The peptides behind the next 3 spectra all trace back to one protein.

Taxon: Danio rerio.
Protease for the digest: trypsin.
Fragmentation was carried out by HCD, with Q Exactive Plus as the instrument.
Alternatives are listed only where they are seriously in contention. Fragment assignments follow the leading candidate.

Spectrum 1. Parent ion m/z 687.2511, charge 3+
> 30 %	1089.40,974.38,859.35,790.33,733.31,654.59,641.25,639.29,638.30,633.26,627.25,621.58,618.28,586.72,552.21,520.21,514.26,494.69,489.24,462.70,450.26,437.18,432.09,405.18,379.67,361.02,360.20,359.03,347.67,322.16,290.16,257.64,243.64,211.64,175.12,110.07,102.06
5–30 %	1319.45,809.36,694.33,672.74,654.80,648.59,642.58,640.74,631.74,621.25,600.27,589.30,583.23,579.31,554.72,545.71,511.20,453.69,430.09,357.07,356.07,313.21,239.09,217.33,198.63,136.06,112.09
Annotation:
  102.06 imm E
  110.07 imm H
  112.09 imm R-NH3
  175.12 y1+
  257.64 b2++
  322.16 b3++
  360.20 y3+
  379.67 b4++
  437.18 b5++
  450.26 b2-CH4SO+
  489.24 y4+
  494.69 b6++
  514.26 b2+
  552.21 b7++
  579.31 b3-CH4SO+
  586.72 b8-H3PO4++
  600.27 y5-H2O+
  618.28 y5+
  654.59 precursor-H3PO4+++
  672.74 b10-H3PO4++
  694.33 b4-CH4SO+
  733.31 y6+
  790.33 y7+
  809.36 b5-CH4SO+
  859.35 y8-H3PO4+
  974.38 y9-H3PO4+
  1089.40 y10-H3PO4+
  1319.45 y12-H3PO4+
Top hit: [TMT6plex]-M[Oxidation]HEDDDDS[Phospho]GDEEGQR (0.99)

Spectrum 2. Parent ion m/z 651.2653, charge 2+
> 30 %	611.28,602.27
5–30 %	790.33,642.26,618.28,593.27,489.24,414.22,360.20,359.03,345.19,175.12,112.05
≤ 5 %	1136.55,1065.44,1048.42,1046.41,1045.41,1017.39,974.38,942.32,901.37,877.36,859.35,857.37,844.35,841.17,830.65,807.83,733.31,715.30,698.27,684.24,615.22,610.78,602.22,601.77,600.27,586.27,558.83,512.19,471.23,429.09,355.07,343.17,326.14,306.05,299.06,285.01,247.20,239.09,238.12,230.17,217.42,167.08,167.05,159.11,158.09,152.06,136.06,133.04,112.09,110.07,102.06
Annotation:
  102.06 imm E
  112.09 imm R-NH3
  158.09 y1-NH3+
  175.12 y1+
  230.17 cleaved tag
  343.17 y3-NH3+
  345.19 b1+
  360.20 y3+
  414.22 b2-H3PO4+
  471.23 b3-H3PO4+
  489.24 y4+
  512.19 b2+
  586.27 b4-H3PO4+
  600.27 y5-H2O+
  602.27 precursor-H3PO4++
  618.28 y5+
  642.26 precursor-H2O++
  684.24 b4+
  715.30 b5-H3PO4+
  733.31 y6+
  790.33 y7+
  844.35 b6-H3PO4+
  859.35 y8-H3PO4+
  901.37 b7-H3PO4+
  942.32 b6+
Top hit: [TMT6plex]-DS[Phospho]GDEEGQR (0.99)

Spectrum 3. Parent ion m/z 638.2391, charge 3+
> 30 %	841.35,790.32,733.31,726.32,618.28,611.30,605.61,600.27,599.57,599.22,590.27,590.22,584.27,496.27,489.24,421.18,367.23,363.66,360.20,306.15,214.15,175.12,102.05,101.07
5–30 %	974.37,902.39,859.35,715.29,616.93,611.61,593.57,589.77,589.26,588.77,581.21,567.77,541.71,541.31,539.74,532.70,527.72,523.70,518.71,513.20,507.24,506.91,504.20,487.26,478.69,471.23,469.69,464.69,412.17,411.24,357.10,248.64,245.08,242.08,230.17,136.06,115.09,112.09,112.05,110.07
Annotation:
  101.07 imm Q
  102.05 imm E
  110.07 imm H
  112.09 imm R-NH3
  175.12 y1+
  230.17 cleaved tag
  245.08 int. ED
  248.64 b2++
  306.15 b3++
  360.20 y3+
  363.66 b4++
  367.23 b1+
  412.17 b5-H2O++
  421.18 b5++
  469.69 b6-H2O++
  471.23 y4-H2O+
  478.69 b6++
  489.24 y4+
  496.27 b2+
  513.20 b7-H3PO4++
  541.71 b8-H3PO4++
  599.22 b9-H3PO4++
  600.27 y5-H2O+
  611.30 b3+
  618.28 y5+
  715.29 y6-H2O+
  726.32 b4+
  733.31 y6+
  790.32 y7+
  841.35 b5+
  859.35 y8-H3PO4+
  974.37 y9-H3PO4+
Top hit: [TMT6plex]-HEDDDDS[Phospho]GDEEGQR (0.99)

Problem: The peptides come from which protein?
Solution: NSFL1 cofactor p47 (nsfl1c, Q5U3U1).

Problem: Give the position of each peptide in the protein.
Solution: MHEDDDDSGDEEGQR (78-92), HEDDDDSGDEEGQR (79-92), DSGDEEGQR (84-92).

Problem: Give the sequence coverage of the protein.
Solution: That is 15 of 372 residues, so 4%.